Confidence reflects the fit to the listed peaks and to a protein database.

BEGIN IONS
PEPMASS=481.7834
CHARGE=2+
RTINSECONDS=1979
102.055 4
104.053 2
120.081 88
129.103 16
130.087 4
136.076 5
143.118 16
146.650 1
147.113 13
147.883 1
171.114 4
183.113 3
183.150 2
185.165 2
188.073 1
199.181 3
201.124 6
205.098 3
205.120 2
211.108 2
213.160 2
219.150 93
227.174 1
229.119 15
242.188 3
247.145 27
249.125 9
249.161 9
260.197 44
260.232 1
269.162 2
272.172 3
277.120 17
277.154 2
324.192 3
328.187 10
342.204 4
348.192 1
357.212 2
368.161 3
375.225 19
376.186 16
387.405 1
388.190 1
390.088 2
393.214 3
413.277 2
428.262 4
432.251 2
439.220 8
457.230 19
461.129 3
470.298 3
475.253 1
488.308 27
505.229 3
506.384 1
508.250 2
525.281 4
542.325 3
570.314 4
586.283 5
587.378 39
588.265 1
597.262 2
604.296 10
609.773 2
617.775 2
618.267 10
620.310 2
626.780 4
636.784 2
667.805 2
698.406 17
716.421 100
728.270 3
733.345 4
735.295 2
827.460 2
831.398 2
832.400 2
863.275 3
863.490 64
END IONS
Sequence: VFEVLDLK, almost certain
Modifications: none
Calculated monoisotopic mass: 961.5484 Da
Cleavages seen: 7 of 7
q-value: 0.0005
Protein match: Histidine--tRNA ligase (hisS, P60921)
Species: Methanococcus maripaludis
Identified fragments:
- 147.11: y1
- 260.20: y2
- 375.23: y3
- 488.31: y4
- 587.38: y5
- 716.42: y6
- 863.49: y7
- 432.25: y7++
- 247.15: b2
- 376.19: b3
- 475.25: b4
- 129.10: y1-H2O
- 130.09: y1-NH3
- 242.19: y2-H2O
- 357.21: y3-H2O
- 470.30: y4-H2O
- 698.41: y6-H2O
- 219.15: a2
- 348.19: a3
- 185.17: int. VL-CO
- 201.12: int. EV-CO
- 211.11: int. EV-H2O
- 213.16: int. VL
- 229.12: int. EV
- 249.13: int. FE-CO
- 277.12: int. FE
- 324.19: int. EVL-H2O
- 328.19: int. VLD
- 342.20: int. EVL
- 457.23: int. EVLD
- 102.06: E immonium
- 120.08: F immonium

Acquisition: Species listed for the study: Nitratidesulfovibrio vulgaris str. Hildenborough and Methanococcus maripaludis S2. Sample details: treatment: monoculture; material: whole cells; medium: CCMA medium, anaerobic, 37 °C; time: stationary phase. The proteins had been digested by trypsin. Fragmentation was carried out by HCD, with Orbitrap Exploris 480 as the instrument.